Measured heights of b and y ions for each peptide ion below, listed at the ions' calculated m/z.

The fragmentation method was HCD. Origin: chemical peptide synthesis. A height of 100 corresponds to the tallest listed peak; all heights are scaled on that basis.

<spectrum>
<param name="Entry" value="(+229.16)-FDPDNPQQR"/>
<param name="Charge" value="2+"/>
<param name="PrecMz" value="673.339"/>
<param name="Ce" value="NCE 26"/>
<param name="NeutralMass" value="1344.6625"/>
<masses>492.266 854.411 642.332 704.345 818.388 377.239 969.438 175.119 528.289 1171.558 1043.500</masses>
<heights>100.00 91.99 79.00 64.01 15.00 8.00 8.00 7.00 7.00 6.00 4.00</heights>
<annotation>"b2" "y7" "y5" "b4" "b5" "b1" "y8" "y1" "y4" "b8" "b7"</annotation>
</spectrum>

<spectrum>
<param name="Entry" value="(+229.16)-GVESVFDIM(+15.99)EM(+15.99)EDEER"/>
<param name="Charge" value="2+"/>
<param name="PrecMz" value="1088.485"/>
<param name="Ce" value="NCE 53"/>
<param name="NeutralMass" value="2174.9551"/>
<masses>287.192 175.119 515.303 602.335 304.162 386.260 433.204 963.498 701.403 548.231 677.274 848.472</masses>
<heights>100.00 89.99 83.01 72.02 58.01 50.98 45.00 22.00 20.00 12.00 6.00 4.00</heights>
<annotation>"b1" "y1" "b3" "b4" "y2" "b2" "y3" "b7" "b5" "y4" "y5" "b6"</annotation>
</spectrum>

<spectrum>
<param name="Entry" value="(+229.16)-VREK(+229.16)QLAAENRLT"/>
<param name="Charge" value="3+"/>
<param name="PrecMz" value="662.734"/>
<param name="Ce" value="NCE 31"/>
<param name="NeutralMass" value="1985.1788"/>
<masses>642.414 503.294 742.453</masses>
<heights>100.00 23.54 23.54</heights>
<annotation>"b7++" "y4" "b9++"</annotation>
</spectrum>

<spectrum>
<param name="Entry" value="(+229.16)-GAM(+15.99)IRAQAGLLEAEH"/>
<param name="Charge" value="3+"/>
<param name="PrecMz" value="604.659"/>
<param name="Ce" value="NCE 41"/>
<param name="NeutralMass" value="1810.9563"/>
<masses>156.077 607.847 551.305 728.911 285.119 664.390 356.156 358.229 287.192 485.199 764.429 387.728</masses>
<heights>100.00 11.00 8.00 8.00 5.00 5.00 4.00 4.00 3.00 2.00 2.00 1.00</heights>
<annotation>"y1" "b10++" "b9++" "b12++" "y2" "b11++" "y3" "b2" "b1" "y4" "b13++" "b5++"</annotation>
</spectrum>